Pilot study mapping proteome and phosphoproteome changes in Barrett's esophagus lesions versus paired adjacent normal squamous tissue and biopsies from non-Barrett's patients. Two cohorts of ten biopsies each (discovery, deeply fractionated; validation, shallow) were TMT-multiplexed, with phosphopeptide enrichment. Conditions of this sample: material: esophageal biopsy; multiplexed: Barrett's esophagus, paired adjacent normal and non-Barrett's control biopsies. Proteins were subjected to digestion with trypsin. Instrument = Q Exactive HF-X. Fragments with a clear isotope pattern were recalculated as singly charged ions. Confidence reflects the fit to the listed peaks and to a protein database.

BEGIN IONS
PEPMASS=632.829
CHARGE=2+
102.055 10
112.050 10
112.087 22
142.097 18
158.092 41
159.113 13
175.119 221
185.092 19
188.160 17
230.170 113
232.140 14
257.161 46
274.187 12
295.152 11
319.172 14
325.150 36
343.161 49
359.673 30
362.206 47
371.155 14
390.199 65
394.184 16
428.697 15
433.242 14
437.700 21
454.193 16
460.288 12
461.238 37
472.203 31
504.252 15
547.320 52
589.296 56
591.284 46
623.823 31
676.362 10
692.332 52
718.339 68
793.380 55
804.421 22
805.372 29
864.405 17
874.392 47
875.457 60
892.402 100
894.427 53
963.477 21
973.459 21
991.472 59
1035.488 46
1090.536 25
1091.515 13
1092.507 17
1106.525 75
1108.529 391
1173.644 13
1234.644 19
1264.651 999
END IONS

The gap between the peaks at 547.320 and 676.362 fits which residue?
They sit 129.042 apart, and that matches glutamate (E) (residue mass 129.043).

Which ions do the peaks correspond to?
175.12 = y1 +R; 274.19 = y2 +V; 460.29 = y4 +SV; 547.32 = y5 +S; 676.36 = y6 +E; 804.42 = y7 +Q; 875.46 = y8 +A; 390.20 = b1 +(+229.16)-C(+57.02); 461.24 = b2 +A; 589.30 = b3 +Q; 718.34 = b4 +E; 805.37 = b5 +S; 892.40 = b6 +S; 991.47 = b7 +V; 1090.54 = b8 +V; 158.09 = y1-NH3; 257.16 = y2-NH3; 874.39 = b6-H2O; 973.46 = b7-H2O; 362.21 = a1; 433.24 = a2; 864.41 = a6; 963.48 = a7; 623.82 = precursor-H2O++; 1264.65 = precursor; 102.06 = immonium E; 112.09 = immonium R-NH3; 230.17 = whole tag

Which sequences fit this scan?
(+229.16)-C(+57.02)AQESSVVR (prob. 0.99)

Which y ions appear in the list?
y1, y2, y4, y5, y6, y7 and y8.

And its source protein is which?
Tissue-type plasminogen activator (PLAT, P00750), residues 419 to 427.

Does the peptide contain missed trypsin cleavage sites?
Count: 0.